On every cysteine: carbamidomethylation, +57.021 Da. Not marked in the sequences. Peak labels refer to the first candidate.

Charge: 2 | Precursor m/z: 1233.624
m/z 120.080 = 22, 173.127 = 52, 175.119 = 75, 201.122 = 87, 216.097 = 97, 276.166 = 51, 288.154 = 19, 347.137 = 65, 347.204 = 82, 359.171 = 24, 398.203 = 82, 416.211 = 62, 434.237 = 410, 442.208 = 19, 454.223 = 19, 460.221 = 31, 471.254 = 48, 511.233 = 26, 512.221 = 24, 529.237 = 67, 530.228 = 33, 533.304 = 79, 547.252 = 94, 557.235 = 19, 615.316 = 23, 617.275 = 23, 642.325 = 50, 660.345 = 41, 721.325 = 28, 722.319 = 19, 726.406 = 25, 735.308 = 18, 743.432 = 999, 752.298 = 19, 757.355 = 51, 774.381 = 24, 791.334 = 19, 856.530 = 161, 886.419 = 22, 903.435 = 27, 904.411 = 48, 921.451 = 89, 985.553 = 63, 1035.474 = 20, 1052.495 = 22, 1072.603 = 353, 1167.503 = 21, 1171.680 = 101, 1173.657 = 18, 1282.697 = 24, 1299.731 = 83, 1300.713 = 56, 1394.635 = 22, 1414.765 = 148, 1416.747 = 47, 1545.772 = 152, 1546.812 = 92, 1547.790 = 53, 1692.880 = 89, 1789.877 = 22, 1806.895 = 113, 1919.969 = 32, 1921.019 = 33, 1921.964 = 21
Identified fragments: 120.08 -> immonium F, 173.13 -> a2, 175.12 -> y1, 201.12 -> b2, 216.10 -> SQ internal, 276.17 -> y2, 288.15 -> b3, 347.14 -> SQM internal, 347.20 -> y3, 398.20 -> b4-H2O, 416.21 -> b4, 434.24 -> y4, 460.22 -> LSQM internal, 529.24 -> b5-H2O, 530.23 -> b5-NH3, 533.30 -> y5, 547.25 -> b5, 642.33 -> b6-H2O, 660.35 -> b6, 726.41 -> y7-NH3, 743.43 -> y7, 757.36 -> b7-NH3, 774.38 -> b7, 856.53 -> y8, 903.44 -> b8-H2O, 904.41 -> b8-NH3, 921.45 -> b8, 985.55 -> y9, 1035.47 -> b9-NH3, 1052.50 -> b9, 1072.60 -> y10, 1167.50 -> b10, 1171.68 -> y11, 1282.70 -> y12-NH3, 1299.73 -> y12, 1394.64 -> b12, 1414.77 -> y13, 1545.77 -> y14, 1692.88 -> y15, 1789.88 -> y16-NH3, 1806.90 -> y16, 1919.97 -> y17
Candidates, best first:
1. SLSQMLNFMDQVSEIPLVSATR (confidence 0.99)
Modifications: none
Molecular formula: C106H176N28O35S2
Monoisotopic mass: 2465.2294 Da
Bond coverage: 19 of 21

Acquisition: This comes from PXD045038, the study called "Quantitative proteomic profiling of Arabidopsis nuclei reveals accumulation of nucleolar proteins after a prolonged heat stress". Taxonomy: Arabidopsis thaliana. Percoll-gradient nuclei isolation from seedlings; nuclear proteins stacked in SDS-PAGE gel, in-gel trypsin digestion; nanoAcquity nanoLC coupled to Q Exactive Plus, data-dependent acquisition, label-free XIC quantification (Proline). Proteolysis was carried out with trypsin. Instrument of acquisition: Q Exactive Plus.